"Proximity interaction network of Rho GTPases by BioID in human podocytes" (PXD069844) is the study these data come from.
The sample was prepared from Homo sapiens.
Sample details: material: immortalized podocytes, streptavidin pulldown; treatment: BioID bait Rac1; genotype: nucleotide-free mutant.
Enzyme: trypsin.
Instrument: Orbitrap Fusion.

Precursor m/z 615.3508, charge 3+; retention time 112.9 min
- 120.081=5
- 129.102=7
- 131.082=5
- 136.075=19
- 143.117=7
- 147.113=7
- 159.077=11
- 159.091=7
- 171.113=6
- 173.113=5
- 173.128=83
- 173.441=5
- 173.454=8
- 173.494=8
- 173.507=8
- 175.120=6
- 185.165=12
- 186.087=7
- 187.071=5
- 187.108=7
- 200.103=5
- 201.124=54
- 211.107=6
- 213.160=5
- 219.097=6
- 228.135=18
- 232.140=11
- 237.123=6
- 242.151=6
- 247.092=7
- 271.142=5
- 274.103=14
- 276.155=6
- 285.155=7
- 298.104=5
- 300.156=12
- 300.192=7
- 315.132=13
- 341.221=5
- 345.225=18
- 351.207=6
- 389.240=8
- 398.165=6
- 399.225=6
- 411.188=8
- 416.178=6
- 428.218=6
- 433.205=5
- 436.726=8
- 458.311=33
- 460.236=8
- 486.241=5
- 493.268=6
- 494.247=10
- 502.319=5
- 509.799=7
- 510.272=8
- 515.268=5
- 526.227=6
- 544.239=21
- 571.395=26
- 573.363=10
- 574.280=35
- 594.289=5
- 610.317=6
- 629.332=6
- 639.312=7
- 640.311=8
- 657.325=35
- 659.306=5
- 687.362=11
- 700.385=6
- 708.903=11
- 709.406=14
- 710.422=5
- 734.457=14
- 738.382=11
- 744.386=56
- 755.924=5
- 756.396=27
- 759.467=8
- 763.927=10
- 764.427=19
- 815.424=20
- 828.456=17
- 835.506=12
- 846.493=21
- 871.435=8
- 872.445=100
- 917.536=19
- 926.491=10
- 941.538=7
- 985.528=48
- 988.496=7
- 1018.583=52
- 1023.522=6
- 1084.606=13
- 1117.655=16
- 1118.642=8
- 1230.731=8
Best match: SLVQGELVTASK(+58.01)AIIEK
Match confidence: 0.75
Measured neutral mass: 1843.031 Da
Peak identities:
ion	m/z
y(1)	147.113
y(2)	276.155
y(3)	389.240
y(4)	502.319
y(5)	573.363
y(6)	759.467
y(7)	846.493
y(8)	917.536
y(9)	1018.583
y(9)++	509.799
y(10)	1117.655
y(11)	1230.731
y(13)++	708.903
b(2)	201.124
b(3)	300.192
y(1)-H2O	129.102
y(13)-NH3++	700.385
y(14)-H2O++	763.927
y(14)-NH3++	764.427
a(2)	173.128
int VQG	285.155
int GEL	300.156
int QGE	315.132
int LVQ	341.221
int GELV	399.225
int QGEL	428.218
y(13)++ isotope	709.406